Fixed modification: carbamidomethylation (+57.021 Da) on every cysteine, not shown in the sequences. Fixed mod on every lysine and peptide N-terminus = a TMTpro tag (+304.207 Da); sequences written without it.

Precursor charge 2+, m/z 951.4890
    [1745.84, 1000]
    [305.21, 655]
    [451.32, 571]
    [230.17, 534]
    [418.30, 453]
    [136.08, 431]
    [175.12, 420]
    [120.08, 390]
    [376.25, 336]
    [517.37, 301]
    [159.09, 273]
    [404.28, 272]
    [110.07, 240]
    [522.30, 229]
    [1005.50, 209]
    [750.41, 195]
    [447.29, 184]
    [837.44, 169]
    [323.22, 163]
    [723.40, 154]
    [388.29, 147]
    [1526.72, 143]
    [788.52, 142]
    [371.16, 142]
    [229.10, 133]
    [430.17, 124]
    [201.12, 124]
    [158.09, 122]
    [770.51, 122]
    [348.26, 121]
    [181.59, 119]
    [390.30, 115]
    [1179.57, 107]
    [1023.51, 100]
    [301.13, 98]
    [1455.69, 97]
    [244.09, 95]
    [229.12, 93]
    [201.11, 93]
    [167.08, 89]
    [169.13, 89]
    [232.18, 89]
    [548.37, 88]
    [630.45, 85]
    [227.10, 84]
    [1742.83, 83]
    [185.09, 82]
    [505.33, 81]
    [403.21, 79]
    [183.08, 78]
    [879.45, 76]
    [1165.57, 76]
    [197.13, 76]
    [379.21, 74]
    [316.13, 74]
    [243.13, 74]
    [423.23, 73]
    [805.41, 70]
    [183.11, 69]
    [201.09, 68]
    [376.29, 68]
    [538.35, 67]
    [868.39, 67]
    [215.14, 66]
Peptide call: AAFENWEVEVTFR (very strong)
Elemental formula: C82[13C]7H129N19[15N]2O25 | Error: -0.5 ppm | Matched intensity: 34% | Cleavages seen: 9 of 12 | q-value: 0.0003 | Source protein: Protein ERGIC-53 (Lman1, Q9D0F3) | Organism: Mus musculus | Observed mass: 1900.963 Da
Explained peaks: 175.12 = y1, 423.23 = y3, 522.30 = y4, 750.41 = y6, 879.45 = y7, 1179.57 = y9, 1455.69 = y11, 1526.72 = y12, 376.25 = b1, 447.29 = b2, 723.40 = b4, 837.44 = b5, 158.09 = y1-NH3, 348.26 = a1, 430.17 = internal-ENW, 120.08 = immonium F, 159.09 = immonium W, 305.21 = cleaved tag

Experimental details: The analysed material came from Mus musculus. Conditions of this sample: material: chondrocytes; extract: total protein (unenriched); fraction: 01. The sample was digested using trypsin. Measured on Orbitrap Fusion Lumos.